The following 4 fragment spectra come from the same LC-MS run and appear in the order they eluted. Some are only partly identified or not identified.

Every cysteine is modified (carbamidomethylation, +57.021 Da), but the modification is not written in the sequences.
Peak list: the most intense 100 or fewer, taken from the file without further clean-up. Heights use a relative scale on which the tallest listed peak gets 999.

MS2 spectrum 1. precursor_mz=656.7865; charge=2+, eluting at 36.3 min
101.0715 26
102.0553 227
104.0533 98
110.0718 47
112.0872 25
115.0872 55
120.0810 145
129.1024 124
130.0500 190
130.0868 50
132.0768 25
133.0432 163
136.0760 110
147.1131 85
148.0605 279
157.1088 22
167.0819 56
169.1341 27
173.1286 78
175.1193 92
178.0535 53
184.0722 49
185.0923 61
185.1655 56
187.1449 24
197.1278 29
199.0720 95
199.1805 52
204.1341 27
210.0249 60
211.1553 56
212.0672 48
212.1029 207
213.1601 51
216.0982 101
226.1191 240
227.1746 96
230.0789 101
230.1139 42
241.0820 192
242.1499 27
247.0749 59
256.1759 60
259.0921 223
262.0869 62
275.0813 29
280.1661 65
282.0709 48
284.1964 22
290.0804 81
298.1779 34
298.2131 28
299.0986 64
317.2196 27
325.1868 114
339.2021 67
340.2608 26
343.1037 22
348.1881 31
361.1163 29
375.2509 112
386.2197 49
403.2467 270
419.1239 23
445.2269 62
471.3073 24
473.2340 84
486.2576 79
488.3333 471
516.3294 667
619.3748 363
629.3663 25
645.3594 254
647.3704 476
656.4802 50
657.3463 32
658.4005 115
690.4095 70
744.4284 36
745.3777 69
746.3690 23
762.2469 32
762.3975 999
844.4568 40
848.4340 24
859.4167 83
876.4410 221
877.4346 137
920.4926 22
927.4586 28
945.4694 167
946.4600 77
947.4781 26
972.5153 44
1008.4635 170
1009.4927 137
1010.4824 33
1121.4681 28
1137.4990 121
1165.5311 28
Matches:
1) RVFIMDNCEE (confidence 0.99)
PTMs: only the fixed ones | Chemical formula: C54H85N15O19S2 | Precursor error: -0.2 ppm
Peaks accounted for:
| m/z | ion |
|---|---|
| 102.0553 | imm(E) |
| 104.0533 | imm(M) |
| 112.0872 | imm(R-NH3) |
| 120.0810 | imm(F) |
| 130.0500 | y1-H2O |
| 133.0432 | imm(C(cam)) |
| 148.0605 | y1 |
| 256.1759 | b2 |
| 259.0921 | y2-H2O |
| 361.1163 | internal MDN |
| 375.2509 | a3 |
| 386.2197 | b3-NH3 |
| 403.2467 | b3 |
| 419.1239 | y3-H2O |
| 488.3333 | a4 |
| 516.3294 | b4 |
| 619.3748 | a5 |
| 629.3663 | b5-H2O |
| 647.3704 | b5 |
| 745.3777 | b6-NH3 |
| 762.3975 | b6 |
| 859.4167 | b7-NH3 |
| 876.4410 | b7 |

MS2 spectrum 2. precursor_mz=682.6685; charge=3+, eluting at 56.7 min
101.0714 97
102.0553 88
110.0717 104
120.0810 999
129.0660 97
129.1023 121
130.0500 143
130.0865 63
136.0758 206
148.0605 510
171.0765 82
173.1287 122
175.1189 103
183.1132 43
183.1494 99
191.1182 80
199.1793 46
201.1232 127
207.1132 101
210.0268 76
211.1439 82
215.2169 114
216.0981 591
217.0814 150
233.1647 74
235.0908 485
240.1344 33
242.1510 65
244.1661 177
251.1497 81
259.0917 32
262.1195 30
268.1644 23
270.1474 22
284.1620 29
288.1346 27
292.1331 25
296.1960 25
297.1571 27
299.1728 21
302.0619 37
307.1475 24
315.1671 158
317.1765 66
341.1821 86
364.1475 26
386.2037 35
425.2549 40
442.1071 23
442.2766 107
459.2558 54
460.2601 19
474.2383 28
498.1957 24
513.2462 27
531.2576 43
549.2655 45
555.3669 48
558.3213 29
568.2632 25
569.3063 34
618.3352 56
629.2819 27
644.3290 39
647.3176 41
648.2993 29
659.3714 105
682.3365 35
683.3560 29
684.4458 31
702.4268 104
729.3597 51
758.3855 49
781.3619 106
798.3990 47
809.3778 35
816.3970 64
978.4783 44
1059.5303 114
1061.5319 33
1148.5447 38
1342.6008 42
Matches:
1) TNVANFPGHSGPITSIAFSE (confidence 0.90)
PTMs: none | Chemical formula: C91H136N24O30 | Precursor error: -0.9 ppm | Protein's organism: Mus musculus
Peaks accounted for:
| m/z | ion |
|---|---|
| 102.0553 | imm(E) |
| 110.0717 | imm(H) |
| 120.0810 | imm(F) |
| 130.0500 | y1-H2O |
| 148.0605 | y1 |
| 173.1287 | internal SI-CO |
| 183.1132 | internal SI-H2O |
| 183.1494 | internal PI-CO |
| 201.1232 | internal SI |
| 211.1439 | internal PI |
| 216.0981 | b2 |
| 217.0814 | y2-H2O |
| 235.0908 | y2 |
| 262.1195 | internal NF |
| 268.1644 | internal GPI |
| 297.1571 | b3-H2O |
| 315.1671 | b3 |
| 364.1475 | y3-H2O |
| 386.2037 | b4 |
| 513.2462 | b10++ |
| 647.3176 | b6 |

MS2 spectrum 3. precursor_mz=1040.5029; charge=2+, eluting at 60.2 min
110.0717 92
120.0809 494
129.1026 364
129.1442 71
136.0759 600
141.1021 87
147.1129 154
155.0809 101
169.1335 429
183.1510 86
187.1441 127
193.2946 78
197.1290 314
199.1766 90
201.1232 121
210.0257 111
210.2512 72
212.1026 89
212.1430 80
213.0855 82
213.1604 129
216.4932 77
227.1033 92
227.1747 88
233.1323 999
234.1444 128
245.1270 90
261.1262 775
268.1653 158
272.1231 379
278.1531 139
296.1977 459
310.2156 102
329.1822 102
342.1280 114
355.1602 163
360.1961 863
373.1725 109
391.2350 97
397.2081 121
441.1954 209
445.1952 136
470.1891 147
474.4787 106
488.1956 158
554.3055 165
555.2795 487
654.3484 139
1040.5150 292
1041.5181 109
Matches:
1) M[Oxidation]LVGDTPFYADSLVGTYSK (confidence 0.75)
Peaks accounted for:
| m/z | ion |
|---|---|
| 120.0809 | imm(F) |
| 129.1026 | y1-H2O |
| 136.0759 | imm(Y) |
| 147.1129 | y1 |
| 197.1290 | b2-CH4SO |
| 201.1232 | internal SL |
| 213.1604 | internal LV |
| 233.1323 | a2 |
| 234.1444 | y2 |
| 245.1270 | internal PF |
| 261.1262 | b2 |
| 272.1231 | internal VGD |
| 296.1977 | b3-CH4SO |
| 360.1961 | b3 |
| 373.1725 | internal VGDT |
| 397.2081 | y3 |
| 555.2795 | y5 |
| 654.3484 | y6 |

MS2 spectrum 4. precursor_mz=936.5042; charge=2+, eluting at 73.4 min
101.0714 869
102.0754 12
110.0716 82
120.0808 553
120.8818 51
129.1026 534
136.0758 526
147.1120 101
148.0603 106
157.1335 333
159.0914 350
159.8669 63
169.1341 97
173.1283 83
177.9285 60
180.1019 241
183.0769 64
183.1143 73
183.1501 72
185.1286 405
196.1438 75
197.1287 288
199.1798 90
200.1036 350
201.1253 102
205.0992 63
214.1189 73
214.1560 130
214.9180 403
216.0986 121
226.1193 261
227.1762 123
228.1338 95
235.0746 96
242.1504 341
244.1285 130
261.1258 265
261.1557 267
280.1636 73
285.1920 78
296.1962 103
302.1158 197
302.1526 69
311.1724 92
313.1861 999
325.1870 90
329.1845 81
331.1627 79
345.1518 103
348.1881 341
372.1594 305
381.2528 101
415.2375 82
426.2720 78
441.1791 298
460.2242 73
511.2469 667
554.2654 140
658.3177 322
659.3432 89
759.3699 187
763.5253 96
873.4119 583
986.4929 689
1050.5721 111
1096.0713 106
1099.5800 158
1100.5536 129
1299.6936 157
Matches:
1) IAQLM[Oxidation]SLIINTFYSNK (confidence 0.99)
PTMs: oxidation on M5 | Chemical formula: C85H138N20O25S | Precursor error: +4.0 ppm
Peaks accounted for:
| m/z | ion |
|---|---|
| 101.0714 | imm(Q) |
| 102.0754 | imm(Q) iso1 |
| 120.0808 | imm(F) |
| 129.1026 | y1-H2O |
| 136.0758 | imm(Y) |
| 147.1120 | y1 |
| 157.1335 | a2 |
| 173.1283 | internal SL-CO |
| 183.1143 | internal SL-H2O |
| 185.1286 | b2 |
| 199.1798 | internal LI-CO |
| 200.1036 | internal AQ |
| 201.1253 | internal SL |
| 214.1560 | internal QL-CO |
| 216.0986 | internal NT |
| 227.1762 | internal LI |
| 228.1338 | internal IN |
| 235.0746 | internal M[Oxidation]S |
| 242.1504 | internal QL |
| 244.1285 | y2-NH3 |
| 261.1258 | internal LM[Oxidation] |
| 261.1557 | y2 |
| 285.1920 | a3 |
| 311.1724 | internal INT-H2O |
| 313.1861 | b3 |
| 329.1845 | internal INT |
| 331.1627 | y3-NH3 |
| 348.1881 | y3 |
| 426.2720 | b4 |
| 460.2242 | internal AQLM[Oxidation] |
| 511.2469 | y4 |
| 658.3177 | y5 |
| 759.3699 | y6 |
| 873.4119 | y7 |
| 986.4929 | y8 |
| 1099.5800 | y9 |
| 1299.6936 | y11 |

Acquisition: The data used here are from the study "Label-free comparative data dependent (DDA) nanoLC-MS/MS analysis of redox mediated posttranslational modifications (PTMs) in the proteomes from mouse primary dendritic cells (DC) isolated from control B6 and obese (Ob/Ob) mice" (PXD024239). Biological source: Mus musculus. Proteolytic enzyme: trypsin. MS instrument: Q Exactive HF.